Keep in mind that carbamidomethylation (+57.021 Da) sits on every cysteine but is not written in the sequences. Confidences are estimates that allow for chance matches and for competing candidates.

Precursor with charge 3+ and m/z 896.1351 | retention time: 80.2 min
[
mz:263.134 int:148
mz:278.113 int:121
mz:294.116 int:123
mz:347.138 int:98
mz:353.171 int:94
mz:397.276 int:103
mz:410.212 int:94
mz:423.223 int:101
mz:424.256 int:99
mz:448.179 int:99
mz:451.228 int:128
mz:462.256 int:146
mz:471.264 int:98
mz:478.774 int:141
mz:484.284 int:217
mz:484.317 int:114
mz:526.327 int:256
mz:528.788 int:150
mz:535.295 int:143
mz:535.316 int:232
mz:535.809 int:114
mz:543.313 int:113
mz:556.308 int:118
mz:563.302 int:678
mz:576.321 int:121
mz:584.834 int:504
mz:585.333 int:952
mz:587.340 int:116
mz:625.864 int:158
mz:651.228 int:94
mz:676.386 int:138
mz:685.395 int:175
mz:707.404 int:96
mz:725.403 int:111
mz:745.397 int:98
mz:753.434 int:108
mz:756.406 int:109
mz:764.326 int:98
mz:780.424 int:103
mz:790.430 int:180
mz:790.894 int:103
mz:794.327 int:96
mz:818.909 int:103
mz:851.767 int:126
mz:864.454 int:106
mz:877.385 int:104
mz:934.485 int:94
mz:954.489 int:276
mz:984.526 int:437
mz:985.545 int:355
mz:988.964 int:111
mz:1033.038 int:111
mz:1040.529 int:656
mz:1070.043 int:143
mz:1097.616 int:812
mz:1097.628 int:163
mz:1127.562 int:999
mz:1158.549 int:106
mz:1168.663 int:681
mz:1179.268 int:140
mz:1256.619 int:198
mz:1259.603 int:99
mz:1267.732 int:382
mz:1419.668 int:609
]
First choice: VTDKQLADLLAVYESSYNLTDSLK, 99%
Formula: C119H192N28O42 | Theoretical neutral mass: 2685.3749 Da | Error: +3.2 ppm | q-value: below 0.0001 | Protein match: L-arabinose isomerase (araA, A5FKW3) | Location: 221-244 | Order taken from the database: V1-L6, A7-L9, S16-Y17, D21-K24
Marked peaks: 462.256 [y4] | 563.302 [y5] | 676.386 [y6] | 790.430 [y7] | 1040.529 [y9] | 1127.562 [y10] | 1256.619 [y11] | 1419.668 [y12] | 685.395 [b6] | 984.526 [b9] | 1097.616 [b10] | 1168.663 [b11] | 584.834 [b11++] | 1267.732 [b12] | 780.424 [b14++] | 576.321 [b11-NH3++] | 625.864 [b12-NH3++] | 278.113 [internal YN]

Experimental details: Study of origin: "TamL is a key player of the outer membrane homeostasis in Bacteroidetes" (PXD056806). The sample was taken from Flavobacterium johnsoniae. The sample was digested using trypsin. Instrument | timsTOF Pro.